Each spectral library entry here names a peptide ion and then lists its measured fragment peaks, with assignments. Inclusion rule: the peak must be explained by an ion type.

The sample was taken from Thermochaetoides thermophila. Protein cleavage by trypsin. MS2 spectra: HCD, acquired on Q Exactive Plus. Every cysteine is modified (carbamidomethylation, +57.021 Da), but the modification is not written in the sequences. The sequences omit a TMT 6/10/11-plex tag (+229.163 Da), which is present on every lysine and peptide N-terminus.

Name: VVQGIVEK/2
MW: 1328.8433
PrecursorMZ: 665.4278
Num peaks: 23
230.17 999 whole tag
301.24 460 a1
329.24 910 b1
376.27 475 y1
400.31 87 a2
428.31 558 b2
505.32 378 y2
528.37 78 a3
556.36 406 b3
604.39 471 y3
613.39 305 b4
656.42 103 p-H2O++
656.92 213 p-NH3++
698.48 164 a5
717.47 124 y4
726.47 392 b5
774.49 584 y5
825.54 218 b6
884.54 51 y6-H2O
885.53 144 y6-NH3
902.55 429 y6
954.58 205 b7
1001.62 675 y7
Match probability: 99%

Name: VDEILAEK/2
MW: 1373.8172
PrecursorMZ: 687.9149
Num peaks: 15
230.17 999 whole tag
301.24 199 a1
329.24 276 b1
376.27 570 y1
444.26 518 b2
505.32 273 y2
545.31 110 a3
573.31 449 b3
576.35 385 y3
799.48 411 b5
802.52 235 y5
870.51 283 b6
931.57 413 y6
999.55 289 b7
1046.59 463 y7
Match probability: 99%